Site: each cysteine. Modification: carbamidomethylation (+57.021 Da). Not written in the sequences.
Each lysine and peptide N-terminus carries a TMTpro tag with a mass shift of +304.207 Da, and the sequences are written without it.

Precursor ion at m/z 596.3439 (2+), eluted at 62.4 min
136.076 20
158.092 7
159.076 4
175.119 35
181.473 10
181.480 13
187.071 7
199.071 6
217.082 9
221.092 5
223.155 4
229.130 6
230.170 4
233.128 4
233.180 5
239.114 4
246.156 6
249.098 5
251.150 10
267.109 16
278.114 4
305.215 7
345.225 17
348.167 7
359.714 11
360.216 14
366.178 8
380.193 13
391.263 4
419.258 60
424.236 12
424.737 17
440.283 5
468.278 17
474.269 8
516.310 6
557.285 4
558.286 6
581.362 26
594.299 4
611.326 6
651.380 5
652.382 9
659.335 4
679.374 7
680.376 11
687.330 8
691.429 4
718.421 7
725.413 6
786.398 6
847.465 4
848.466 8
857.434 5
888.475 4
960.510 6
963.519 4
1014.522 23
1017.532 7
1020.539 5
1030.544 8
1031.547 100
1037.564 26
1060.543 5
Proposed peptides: {"YLHEVAR": "confident"}
Bond coverage: 6 of 6
Interpreted peaks:
136.076	imm. Y
158.092	y1-NH3
175.119	y1
229.130	y2-NH3
246.156	y2
305.215	whole tag
345.225	y3
348.167	int. HEV-H2O
366.178	int. HEV
380.193	int. LHE
424.236	b4++
440.283	a1
468.278	b1
474.269	y4
581.362	b2
594.299	y5-NH3
611.326	y5
718.421	b3
847.465	b4

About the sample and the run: Organisms in this study: Homo sapiens and Mus musculus. Cleaved with trypsin. The mass spectrometer used was Orbitrap Eclipse, with HCD as the fragmentation method.